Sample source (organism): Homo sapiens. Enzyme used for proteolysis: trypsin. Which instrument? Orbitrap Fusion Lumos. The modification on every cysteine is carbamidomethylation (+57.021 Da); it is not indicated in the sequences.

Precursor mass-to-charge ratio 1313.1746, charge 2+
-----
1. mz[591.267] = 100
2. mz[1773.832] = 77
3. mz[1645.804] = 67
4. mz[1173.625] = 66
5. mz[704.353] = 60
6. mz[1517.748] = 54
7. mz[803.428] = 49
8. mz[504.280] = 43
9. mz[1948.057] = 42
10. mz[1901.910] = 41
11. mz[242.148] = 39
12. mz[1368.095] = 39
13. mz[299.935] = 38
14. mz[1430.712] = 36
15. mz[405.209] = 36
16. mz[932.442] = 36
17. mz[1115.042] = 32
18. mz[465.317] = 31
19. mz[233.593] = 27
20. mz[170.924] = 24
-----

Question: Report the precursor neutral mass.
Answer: The m/z less the proton mass (1.00728), all multiplied by 2, is 2624.335 Da.

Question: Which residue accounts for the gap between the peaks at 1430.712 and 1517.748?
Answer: Observed 87.036, residue mass 87.032, matched to serine (S).

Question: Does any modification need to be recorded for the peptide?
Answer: No reportable modification.

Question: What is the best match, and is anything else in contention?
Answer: LGALQQLQQQSQELQEVLGETER
Estimated confidence: 99%
Competing matches: none

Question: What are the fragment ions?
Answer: 242.15 (b_3) | 405.21 (y_3) | 591.27 (y_5) | 704.35 (y_6) | 803.43 (y_7) | 1173.63 (y_10) | 1430.71 (y_12) | 1517.75 (y_13) | 1645.80 (y_14) | 1773.83 (y_15) | 1901.91 (y_16)

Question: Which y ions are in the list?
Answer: y3, y5, y6, y7, y10, y12, y13, y14, y15 and y16.

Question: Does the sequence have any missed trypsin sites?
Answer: None.